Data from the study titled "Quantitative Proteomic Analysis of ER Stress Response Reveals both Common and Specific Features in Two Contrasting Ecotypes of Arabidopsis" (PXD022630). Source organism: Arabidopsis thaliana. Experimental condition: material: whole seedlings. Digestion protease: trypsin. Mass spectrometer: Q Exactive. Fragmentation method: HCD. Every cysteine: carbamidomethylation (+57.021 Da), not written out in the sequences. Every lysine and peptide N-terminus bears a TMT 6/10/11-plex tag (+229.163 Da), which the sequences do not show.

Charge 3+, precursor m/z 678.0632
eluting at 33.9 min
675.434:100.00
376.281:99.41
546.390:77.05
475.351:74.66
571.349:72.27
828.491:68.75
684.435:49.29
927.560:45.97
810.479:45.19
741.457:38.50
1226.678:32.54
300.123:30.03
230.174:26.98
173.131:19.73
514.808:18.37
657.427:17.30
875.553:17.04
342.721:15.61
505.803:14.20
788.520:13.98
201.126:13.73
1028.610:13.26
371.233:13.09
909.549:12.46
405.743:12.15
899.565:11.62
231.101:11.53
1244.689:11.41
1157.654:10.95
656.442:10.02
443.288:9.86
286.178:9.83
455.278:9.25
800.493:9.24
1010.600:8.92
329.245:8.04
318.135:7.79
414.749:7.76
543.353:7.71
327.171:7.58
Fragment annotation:
173.131 int(VT-CO)
201.126 int(VT)
230.174 whole tag
231.101 int(TE)
300.123 int(TES-H2O)
318.135 int(TES)
329.245 b1
376.281 y1
443.288 b2
475.351 y2
543.353 a3
546.390 y3
571.349 b3
656.442 a4
657.427 y4-H2O
675.434 y4
684.435 b4
741.457 b5
788.520 y5
800.493 a6
810.479 b6-H2O
828.491 b6
875.553 y6
899.565 a7
909.549 b7-H2O
927.560 b7
1010.600 b8-H2O
1028.610 b8
1157.654 b9
1226.678 b10-H2O
1244.689 b10
Best match: VNQIGSVTESIEAVK, probability 90%
Modified residues: only the fixed ones
Elemental formula: C83[13C]8H156N20[15N]2O29
Calculated monoisotopic mass: 2031.1618 Da
Error: +3.0 ppm
Cleavages seen: 14 of 14
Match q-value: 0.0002